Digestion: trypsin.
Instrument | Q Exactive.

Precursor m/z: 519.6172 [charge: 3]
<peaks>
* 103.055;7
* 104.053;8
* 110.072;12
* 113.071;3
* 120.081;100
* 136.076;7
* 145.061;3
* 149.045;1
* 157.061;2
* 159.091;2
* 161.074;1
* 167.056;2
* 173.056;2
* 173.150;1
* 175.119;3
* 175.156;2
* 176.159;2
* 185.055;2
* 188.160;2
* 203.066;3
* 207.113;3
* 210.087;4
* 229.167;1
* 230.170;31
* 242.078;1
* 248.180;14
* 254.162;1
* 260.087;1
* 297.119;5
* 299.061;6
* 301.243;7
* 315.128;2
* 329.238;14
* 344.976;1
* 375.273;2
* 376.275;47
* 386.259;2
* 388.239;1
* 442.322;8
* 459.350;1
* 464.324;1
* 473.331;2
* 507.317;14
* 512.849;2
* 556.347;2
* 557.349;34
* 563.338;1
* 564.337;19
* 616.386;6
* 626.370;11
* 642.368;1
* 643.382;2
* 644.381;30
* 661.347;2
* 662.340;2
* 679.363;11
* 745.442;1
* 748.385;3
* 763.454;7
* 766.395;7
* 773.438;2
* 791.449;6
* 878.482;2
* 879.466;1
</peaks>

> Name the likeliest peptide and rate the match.
(tmt)-VLDSFSN(deam)GMK(tmt)
P(correct): 0.99

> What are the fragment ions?
104.053: Imm-M
120.081: Imm-F
145.061: internal N(deam)G-CO
173.056: internal N(deam)G
185.055: internal DS-H2O
203.066: internal DS
230.170: tag ion
242.078: internal SN(deam)G-H2O
254.162: y2++
260.087: internal SN(deam)G
301.243: a1+
329.238: b1+
376.275: y1+
442.322: b2+
507.317: y2+
557.349: b3+
564.337: y3+
616.386: a4+
626.370: b4-H2O+
644.381: b4+
662.340: y4-NH3+
679.363: y4+
748.385: y5-H2O+
763.454: a5+
766.395: y5+
773.438: b5-H2O+
791.449: b5+
878.482: b6+

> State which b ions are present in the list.
b1, b2, b3, b4, b5 and b6.

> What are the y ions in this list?
y1, y2, y3, y4 and y5.

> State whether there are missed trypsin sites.
Zero missed sites.

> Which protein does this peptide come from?
Hemoglobin subunit beta (HBB, P02070), residues 66 to 75.